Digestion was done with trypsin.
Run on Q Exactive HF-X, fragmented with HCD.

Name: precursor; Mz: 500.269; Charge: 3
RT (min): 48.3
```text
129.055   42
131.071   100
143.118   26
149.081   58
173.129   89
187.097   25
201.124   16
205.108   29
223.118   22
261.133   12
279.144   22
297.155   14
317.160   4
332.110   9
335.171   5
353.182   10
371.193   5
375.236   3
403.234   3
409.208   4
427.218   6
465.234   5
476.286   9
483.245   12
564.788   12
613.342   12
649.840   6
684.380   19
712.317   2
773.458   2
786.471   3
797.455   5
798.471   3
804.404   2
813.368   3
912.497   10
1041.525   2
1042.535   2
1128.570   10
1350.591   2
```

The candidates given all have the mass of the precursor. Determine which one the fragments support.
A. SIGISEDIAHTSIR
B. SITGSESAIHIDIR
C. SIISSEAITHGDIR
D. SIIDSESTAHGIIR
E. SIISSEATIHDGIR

Answer: A (SIGISEDIAHTSIR).

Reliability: 99%
Explained peaks:
ion	m/z
a2	173.129
b2	201.124
internal-SED	332.110
y3	375.236
y4	476.286
y10²⁺	564.788
y5	613.342
y12²⁺	649.840
y6	684.380
y7	797.455
y8	912.497
y9	1041.525
y9 iso1	1042.535
y10	1128.570